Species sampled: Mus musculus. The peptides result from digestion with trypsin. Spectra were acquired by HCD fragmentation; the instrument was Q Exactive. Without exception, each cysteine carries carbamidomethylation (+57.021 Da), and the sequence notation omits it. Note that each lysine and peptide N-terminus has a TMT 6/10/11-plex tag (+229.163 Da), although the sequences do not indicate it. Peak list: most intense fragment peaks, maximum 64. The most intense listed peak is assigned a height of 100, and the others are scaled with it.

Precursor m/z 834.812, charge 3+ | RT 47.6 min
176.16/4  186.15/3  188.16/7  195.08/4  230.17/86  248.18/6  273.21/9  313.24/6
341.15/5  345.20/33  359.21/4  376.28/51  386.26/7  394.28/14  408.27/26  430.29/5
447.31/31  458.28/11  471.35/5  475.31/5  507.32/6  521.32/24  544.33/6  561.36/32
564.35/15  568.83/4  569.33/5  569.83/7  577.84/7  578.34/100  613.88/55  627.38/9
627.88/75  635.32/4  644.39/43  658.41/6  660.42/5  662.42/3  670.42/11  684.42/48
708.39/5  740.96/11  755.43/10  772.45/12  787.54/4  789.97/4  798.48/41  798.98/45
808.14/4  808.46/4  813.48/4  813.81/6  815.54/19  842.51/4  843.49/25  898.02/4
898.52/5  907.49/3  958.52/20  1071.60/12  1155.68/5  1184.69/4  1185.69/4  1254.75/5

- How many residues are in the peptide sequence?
  Its length is 16 residues.

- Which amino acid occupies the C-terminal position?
  Lysine, K.

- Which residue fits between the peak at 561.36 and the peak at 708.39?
  Delta = 147.03; match: methionine (M) with oxidation (residue mass 147.04).

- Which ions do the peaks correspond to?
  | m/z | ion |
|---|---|
| 230.17 | tag ion |
| 341.15 | internal-PEN |
| 345.20 | b1 |
| 376.28 | y1 |
| 408.27 | b3²⁺ |
| 430.29 | a2 |
| 447.31 | y2 |
| 458.28 | b2 |
| 471.35 | internal-LK |
| 521.32 | b5²⁺ |
| 544.33 | y3-NH3 |
| 561.36 | y3 |
| 569.33 | b6-H2O²⁺ |
| 569.83 | b6-NH3²⁺ |
| 578.34 | b6²⁺ |
| 627.88 | b7²⁺ |
| 644.39 | y4-CH4SO |
| 684.42 | b8²⁺ |
| 708.39 | y4 |
| 740.96 | b9²⁺ |
| 772.45 | y5-CH4SO |
| 787.54 | a3 |
| 789.97 | b10-NH3²⁺ |
| 798.48 | b10²⁺ |
| 798.98 | b10²⁺ M+1 |
| 813.48 | p-CH4SO³⁺ |
| 813.81 | p-CH4SO³⁺ M+1 |
| 815.54 | b3 |
| 843.49 | y6-CH4SO |
| 898.02 | b12²⁺ |
| 898.52 | b12²⁺ M+1 |
| 907.49 | y6 |
| 958.52 | y7-CH4SO |
| 1071.60 | y8-CH4SO |
| 1155.68 | b6 |
| 1184.69 | y9-CH4SO |
| 1185.69 | y9-CH4SO M+1 |
| 1254.75 | b7 |

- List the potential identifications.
  DLKPENVLLDAQM(+15.99)NAK
Assignment confidence: 99%

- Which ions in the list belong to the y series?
  y1, y2, y3, y4 and y6.

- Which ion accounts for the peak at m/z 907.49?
  The peak at m/z 907.49 comes from y6, that is, the last 6 residues (AQMNAK), charge 1+.

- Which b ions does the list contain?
  b1, b2, b3, b5, b6, b7, b8, b9, b10 and b12.

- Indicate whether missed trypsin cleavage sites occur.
  None were missed.